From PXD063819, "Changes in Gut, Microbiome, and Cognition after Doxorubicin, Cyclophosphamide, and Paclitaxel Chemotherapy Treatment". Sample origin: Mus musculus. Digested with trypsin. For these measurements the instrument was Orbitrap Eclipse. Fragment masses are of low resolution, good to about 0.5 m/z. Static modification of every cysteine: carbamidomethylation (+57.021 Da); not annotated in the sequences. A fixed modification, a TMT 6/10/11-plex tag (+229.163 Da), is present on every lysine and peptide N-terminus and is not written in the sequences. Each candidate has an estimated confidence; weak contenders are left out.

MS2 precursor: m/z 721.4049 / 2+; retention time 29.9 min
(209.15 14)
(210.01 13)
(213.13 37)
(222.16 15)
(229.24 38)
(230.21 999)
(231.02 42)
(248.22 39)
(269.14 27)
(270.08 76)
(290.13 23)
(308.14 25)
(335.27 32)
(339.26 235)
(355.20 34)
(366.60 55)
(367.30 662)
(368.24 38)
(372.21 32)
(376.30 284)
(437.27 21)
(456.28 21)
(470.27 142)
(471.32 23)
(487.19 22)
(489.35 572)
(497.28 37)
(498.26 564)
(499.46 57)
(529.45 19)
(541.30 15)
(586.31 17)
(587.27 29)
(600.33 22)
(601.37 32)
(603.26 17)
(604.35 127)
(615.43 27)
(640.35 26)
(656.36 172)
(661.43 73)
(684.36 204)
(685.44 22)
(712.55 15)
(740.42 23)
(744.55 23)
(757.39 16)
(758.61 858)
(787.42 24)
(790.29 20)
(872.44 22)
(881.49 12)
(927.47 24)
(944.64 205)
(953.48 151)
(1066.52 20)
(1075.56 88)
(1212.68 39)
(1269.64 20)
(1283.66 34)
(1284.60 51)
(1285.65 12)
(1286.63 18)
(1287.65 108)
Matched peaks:
ion	m/z
y1 +K	376.30
y2 +I	489.35
y3 +D	604.35
y4 +G	661.43
y5 +P	758.61
y6 +W	944.64
y7 +M	1075.56
b1 +H	367.30
b2 +M	498.26
b3 +W	684.36
b6 +PGD	953.48
b7 +I	1066.52
y5-H2O	740.42
y6-NH3	927.47
a1	339.26
a2	470.27
a3	656.36
b1 M+1	368.24
b2 M+1	499.46
b3 M+1	685.44
Call: HMWPGDIK
Certainty: very high, 99%
Elemental formula: C61[13C]8H106N14[15N]2O15S
Theoretical neutral mass: 1440.7953 Da
Explained intensity: 67%
Cleavages seen: 7 of 7
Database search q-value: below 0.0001
Observed mass: 1440.795 Da
Residues the ladder does not order: none